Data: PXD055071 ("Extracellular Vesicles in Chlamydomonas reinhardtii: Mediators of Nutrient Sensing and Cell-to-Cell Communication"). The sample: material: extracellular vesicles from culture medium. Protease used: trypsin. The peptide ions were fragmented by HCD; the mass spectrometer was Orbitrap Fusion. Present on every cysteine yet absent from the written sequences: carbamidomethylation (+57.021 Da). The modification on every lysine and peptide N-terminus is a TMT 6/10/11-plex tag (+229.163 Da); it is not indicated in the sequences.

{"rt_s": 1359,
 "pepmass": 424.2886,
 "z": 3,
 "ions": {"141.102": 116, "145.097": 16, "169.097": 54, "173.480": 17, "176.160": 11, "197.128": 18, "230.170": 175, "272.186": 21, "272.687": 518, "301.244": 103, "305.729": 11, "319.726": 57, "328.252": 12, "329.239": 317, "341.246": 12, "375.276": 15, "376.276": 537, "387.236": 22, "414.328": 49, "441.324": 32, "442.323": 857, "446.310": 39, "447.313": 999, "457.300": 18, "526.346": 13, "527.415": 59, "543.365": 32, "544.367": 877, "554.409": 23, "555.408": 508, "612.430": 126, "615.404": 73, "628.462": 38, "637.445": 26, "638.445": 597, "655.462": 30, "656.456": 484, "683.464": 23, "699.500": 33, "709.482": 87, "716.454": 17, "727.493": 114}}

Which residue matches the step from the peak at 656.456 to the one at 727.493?
The peaks are 71.037 apart, matching alanine (A) with residue mass 71.037.

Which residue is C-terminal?
K, lysine.

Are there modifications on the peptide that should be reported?
Nope.

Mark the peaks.
ion	m/z
int(AP-CO)	141.102
int(AP)	169.097
tag ion	230.170
y3²⁺	272.687
a1	301.244
b1	329.239
y1	376.276
a2	414.328
b2	442.323
y2	447.313
a3	527.415
y3	544.367
b3	555.408
y4	615.404
a4	628.462
b4-H2O	638.445
b4	656.456
a5	699.500
b5-H2O	709.482
y5	716.454
b5	727.493

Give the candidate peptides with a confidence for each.
* VLITAPAK (prob. 99%)

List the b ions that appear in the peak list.
b1, b2, b3, b4 and b5.